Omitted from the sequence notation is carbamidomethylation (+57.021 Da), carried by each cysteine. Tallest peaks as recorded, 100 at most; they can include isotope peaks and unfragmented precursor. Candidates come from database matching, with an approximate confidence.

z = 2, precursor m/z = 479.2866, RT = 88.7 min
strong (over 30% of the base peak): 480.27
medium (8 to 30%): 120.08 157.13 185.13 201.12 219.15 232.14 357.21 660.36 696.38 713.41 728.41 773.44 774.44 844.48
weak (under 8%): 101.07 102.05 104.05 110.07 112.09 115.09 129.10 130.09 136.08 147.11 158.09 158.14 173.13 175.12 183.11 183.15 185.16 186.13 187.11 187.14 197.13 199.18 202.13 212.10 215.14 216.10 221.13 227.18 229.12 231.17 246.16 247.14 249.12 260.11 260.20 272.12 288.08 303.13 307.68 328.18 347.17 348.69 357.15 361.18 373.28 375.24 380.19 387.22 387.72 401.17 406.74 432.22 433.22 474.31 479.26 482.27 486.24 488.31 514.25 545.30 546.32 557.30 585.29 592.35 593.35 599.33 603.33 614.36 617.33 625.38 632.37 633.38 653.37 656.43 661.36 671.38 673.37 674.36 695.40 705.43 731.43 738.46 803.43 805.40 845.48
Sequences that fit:
1. LAIGDDLLK - 0.99
PTMs: none
Monoisotopic mass: 956.5542 Da
Bond coverage: 8 of 8
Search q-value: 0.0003
Neutral mass: 956.559 Da
Interpreted peaks: 147.11 = y1; 260.20 = y2; 373.28 = y3; 488.31 = y4; 603.33 = y5; 660.36 = y6; 773.44 = y7; 387.22 = y7^2; 844.48 = y8; 185.13 = b2; 585.29 = b6; 129.10 = y1-H2O; 130.09 = y1-NH3; 157.13 = a2; 288.08 = int. GDD; 401.17 = int. IGDD; 158.14 = a2 13C; 186.13 = b2 13C; 387.72 = y7^2 13C; 661.36 = y6 13C; 774.44 = y7 13C; 845.48 = y8 13C

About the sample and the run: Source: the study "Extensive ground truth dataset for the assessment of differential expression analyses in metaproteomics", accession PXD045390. The protease here was trypsin. The instrument was Orbitrap Exploris 480, and the fragmentation method was HCD.